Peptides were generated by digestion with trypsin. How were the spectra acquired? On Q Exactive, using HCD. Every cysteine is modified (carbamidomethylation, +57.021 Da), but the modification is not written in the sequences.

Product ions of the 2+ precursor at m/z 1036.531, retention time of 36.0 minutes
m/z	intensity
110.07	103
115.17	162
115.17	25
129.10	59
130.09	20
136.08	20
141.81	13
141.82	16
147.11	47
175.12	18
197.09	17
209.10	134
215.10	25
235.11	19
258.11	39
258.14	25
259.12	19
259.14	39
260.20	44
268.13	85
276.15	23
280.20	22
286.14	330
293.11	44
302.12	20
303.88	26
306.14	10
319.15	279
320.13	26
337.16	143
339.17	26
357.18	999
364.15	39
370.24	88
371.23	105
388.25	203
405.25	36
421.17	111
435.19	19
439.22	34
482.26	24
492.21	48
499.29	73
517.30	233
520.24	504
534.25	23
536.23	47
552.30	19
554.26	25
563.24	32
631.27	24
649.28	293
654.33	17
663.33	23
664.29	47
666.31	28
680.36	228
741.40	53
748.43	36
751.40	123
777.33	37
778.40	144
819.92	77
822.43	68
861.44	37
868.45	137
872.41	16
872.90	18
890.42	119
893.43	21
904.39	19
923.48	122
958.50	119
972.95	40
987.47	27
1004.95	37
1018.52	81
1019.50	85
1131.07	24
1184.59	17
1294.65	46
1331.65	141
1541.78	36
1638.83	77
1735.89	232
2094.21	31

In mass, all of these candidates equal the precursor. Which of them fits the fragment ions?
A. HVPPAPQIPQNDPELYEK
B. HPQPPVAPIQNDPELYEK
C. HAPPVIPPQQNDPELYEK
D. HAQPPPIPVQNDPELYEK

The answer is HAQPPPIPVQNDPELYEK, option D.

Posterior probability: 90%
Peak assignments:
110.07 H immonium
129.10 y1-H2O
130.09 y1-NH3
136.08 Y immonium
147.11 y1
209.10 b2
258.14 y2-H2O
276.15 y2
319.15 b3-H2O
320.13 b3-NH3
337.16 b3
405.25 internal-PPPI
439.22 y3
552.30 y4
554.26 internal-PVQND
663.33 y5-H2O
741.40 b7
778.40 y6
819.92 y14++
868.45 y15++
893.43 y7
1294.65 b12
1331.65 y11
1541.78 y13
1638.83 y14
1735.89 y15